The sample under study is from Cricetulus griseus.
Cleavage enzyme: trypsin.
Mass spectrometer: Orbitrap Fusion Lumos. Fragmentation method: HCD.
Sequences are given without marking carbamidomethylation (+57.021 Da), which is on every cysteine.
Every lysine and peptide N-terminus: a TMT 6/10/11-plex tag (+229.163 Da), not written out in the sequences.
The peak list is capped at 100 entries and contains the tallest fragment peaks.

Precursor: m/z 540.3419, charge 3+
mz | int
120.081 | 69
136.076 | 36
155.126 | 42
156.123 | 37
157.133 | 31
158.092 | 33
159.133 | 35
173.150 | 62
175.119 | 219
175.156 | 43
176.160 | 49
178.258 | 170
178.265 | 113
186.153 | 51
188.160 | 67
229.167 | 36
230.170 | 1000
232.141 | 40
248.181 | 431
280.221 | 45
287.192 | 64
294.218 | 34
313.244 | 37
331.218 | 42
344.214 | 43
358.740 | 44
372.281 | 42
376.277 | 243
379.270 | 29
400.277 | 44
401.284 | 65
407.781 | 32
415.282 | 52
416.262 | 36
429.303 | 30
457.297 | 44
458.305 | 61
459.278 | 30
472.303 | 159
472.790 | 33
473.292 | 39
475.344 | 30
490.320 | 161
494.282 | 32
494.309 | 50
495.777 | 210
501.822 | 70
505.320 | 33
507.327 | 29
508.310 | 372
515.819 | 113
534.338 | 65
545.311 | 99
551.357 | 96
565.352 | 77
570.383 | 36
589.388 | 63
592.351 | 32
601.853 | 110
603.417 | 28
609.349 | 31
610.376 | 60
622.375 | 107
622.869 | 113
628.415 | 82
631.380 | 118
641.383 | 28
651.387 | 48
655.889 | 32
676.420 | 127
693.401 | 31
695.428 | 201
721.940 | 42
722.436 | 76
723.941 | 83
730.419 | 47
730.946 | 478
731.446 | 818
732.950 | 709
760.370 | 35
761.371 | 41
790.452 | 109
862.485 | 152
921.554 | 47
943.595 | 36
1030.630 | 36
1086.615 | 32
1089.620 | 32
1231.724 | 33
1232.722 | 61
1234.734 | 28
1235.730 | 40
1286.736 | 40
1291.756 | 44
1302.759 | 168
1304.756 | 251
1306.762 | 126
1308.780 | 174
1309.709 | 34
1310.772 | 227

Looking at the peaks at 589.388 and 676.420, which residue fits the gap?
Spacing 87.032 -> serine (S), residue mass 87.032.

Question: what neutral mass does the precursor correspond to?
The expression (m/z − 1.00728) × 3 evaluates to 1618.004 Da.

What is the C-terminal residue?
It is lysine (K).

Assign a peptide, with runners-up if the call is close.
GLKGESVNK [high]

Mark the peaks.
230.170 = intact tag | 287.192 = b1 | 372.281 = a2 | 376.277 = y1 | 379.270 = b3²⁺ | 400.277 = b2 | 407.781 = b4²⁺ | 472.303 = b5²⁺ | 473.292 = y2-NH3 | 490.320 = y2 | 515.819 = b6²⁺ | 534.338 = p-H2O³⁺ | 565.352 = b7²⁺ | 589.388 = y3 | 610.376 = y7²⁺ | 622.375 = b8²⁺ | 676.420 = y4 | 862.485 = y6 | 943.595 = b5 | 1030.630 = b6